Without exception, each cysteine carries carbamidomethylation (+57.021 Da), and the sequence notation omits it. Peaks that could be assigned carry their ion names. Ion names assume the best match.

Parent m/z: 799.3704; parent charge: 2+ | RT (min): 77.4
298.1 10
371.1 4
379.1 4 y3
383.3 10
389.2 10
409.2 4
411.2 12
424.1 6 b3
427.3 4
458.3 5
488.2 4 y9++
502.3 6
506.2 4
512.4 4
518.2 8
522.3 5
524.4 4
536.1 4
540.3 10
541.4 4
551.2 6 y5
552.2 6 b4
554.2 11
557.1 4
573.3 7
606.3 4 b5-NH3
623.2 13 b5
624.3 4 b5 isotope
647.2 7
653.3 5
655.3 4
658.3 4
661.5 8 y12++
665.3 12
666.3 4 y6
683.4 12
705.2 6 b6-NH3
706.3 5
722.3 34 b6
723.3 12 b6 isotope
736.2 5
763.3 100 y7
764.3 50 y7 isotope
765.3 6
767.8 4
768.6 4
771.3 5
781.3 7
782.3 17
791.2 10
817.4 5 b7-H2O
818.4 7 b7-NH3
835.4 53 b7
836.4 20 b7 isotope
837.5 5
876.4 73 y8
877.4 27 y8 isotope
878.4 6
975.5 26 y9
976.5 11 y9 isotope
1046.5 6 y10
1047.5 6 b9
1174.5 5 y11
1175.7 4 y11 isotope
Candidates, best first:
#1 FEM(ox)QAVLPN(deam)GDFGR | 0.95
Modifications: oxidation on M3 and deamidation on N9 | Chemical formula: C70H104N18O23S | Calculated mass: 1596.7242 Da | Mass error: +1.3 ppm | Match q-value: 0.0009 | From protein: Alkyl hydroperoxide reductase subunit AhpC (HNR31_000931, A0A7W0BX40) | Residues: 13-26 | Species: Thermaerobacillus caldiproteolyticus | Precursor neutral mass: 1596.726 Da | Residues the ladder does not order: F1-E2, G10-D11, F12-R14

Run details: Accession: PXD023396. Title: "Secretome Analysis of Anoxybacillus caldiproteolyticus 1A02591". Species: Thermaerobacillus caldiproteolyticus. Secreted proteases of a thermophilic deep-sea hydrothermal vent bacterium were surveyed to understand its role in organic nitrogen degradation. The strain was grown in casein medium and the culture supernatant proteome was analysed in a single run. For digestion, trypsin was used. MS2 spectra: CID, acquired on LTQ Orbitrap Elite. Fragments were measured at unit resolution, so match them within 0.5 m/z.